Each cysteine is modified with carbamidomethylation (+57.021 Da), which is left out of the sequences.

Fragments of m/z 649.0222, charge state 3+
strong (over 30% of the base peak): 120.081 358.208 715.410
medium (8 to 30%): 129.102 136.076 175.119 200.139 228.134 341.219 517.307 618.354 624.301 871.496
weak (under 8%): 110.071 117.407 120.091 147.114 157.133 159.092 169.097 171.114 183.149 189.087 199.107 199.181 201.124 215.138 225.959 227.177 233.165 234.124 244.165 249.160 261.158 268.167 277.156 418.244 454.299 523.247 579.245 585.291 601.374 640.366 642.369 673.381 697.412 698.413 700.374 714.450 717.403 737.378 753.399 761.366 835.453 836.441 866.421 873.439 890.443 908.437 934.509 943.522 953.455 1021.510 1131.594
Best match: NLILFLGDGMGVPTVTAAR
Probability correct: 0.99
Modified residues: none; Chemical formula: C87H145N23O25S; Precursor mass error: -2.8 ppm; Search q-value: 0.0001; Residues whose order the peaks leave open: N1-L2, G7-G9, T16-A18
Matched peaks: 120.081 F immonium | 171.114 internal LG | 175.119 y1 | 199.107 internal PT | 199.181 internal LI-CO | 200.139 a2 | 201.124 internal TV | 227.177 internal LI | 228.134 b2 | 233.165 internal LF-CO | 261.158 internal LF | 341.219 b3 | 358.208 y7(2+) | 418.244 y4 | 454.299 b4 | 517.307 y5 | 601.374 b5 | 618.354 y6 | 697.412 y7-H2O | 714.450 b6 | 715.410 y7 | 737.378 y15-H2O(2+) | 871.496 y9 | 943.522 b9 | 1131.594 b11

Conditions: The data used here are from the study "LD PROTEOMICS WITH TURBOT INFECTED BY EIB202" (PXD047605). Species sampled: Scophthalmus maximus. The sample: material: liver lipid droplets; time: 48 hours post-injection; treatment: PBS injection (control). The peptides result from digestion with trypsin. Instrument: Q Exactive HF, HCD.